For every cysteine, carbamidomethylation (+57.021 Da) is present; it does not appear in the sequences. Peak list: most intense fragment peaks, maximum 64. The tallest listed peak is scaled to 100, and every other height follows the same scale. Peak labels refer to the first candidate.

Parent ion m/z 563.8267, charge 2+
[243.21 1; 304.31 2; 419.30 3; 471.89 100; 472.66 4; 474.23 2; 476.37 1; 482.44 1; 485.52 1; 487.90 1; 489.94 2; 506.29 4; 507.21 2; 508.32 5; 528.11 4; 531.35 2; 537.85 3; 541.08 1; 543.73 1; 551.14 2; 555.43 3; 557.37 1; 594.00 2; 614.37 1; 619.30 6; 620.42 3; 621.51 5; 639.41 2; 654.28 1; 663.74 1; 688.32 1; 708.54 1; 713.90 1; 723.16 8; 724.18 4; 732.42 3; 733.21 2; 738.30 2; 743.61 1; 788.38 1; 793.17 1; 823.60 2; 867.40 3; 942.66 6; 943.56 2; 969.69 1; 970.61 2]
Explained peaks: 471.89 = y8^2 | 619.30 = y5 | 942.66 = y8 | 508.32 = b5 | 621.51 = b6 | 506.29 = y4 | 620.42 = y5 iso1 | 732.42 = y6 | 419.30 = y3 | 943.56 = y8 iso1
ID: LAPLIISDER (99%)
Mods: none; Formula: C50H87N13O16; Precursor mass error: -0.5 ppm; Explained intensity: 66%; Source protein: Citrate synthase (B2M23_17935, A0A1H0MUU0); Protein positions: 370-379; Protein's organism: Eubacterium limosum; Order not shown by the fragments: L1-A2, P3-L4, D8-R10

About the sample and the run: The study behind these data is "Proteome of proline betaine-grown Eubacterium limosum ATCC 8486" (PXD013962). The sample was obtained from Eubacterium limosum. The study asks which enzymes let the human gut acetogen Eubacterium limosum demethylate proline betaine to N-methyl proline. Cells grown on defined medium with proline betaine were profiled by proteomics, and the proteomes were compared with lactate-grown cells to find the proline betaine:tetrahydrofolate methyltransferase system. The digestion used trypsin. Instrument | Orbitrap Fusion. Fragment tolerance: 0.5 m/z.